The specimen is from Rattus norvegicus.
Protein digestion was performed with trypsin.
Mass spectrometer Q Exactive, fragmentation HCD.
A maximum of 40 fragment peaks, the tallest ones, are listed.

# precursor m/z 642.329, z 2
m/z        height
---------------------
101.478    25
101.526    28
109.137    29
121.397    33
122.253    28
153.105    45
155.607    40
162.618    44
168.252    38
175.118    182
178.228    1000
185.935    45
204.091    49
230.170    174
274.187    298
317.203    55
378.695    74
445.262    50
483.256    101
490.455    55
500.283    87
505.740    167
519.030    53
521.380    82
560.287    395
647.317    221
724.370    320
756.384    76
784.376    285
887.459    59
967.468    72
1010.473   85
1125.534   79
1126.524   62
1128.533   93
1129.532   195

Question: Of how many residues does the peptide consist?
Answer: 9 residues long.

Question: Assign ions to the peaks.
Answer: 175.118 [y1 +R], 274.187 [y2 +V], 500.283 [y4 +PE], 724.370 [y6 +SH], 967.468 [y8 +QD], 317.203 [b1 +(tmt)-S], 445.262 [b2 +Q], 560.287 [b3 +D], 647.317 [b4 +S], 784.376 [b5 +H], 1010.473 [b7 +PE], 505.740 [b7++], 483.256 [y4-NH3], 756.384 [a5], 230.170 [intact tag]

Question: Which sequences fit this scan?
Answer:
- (tmt)-SQDSHPEVR	99%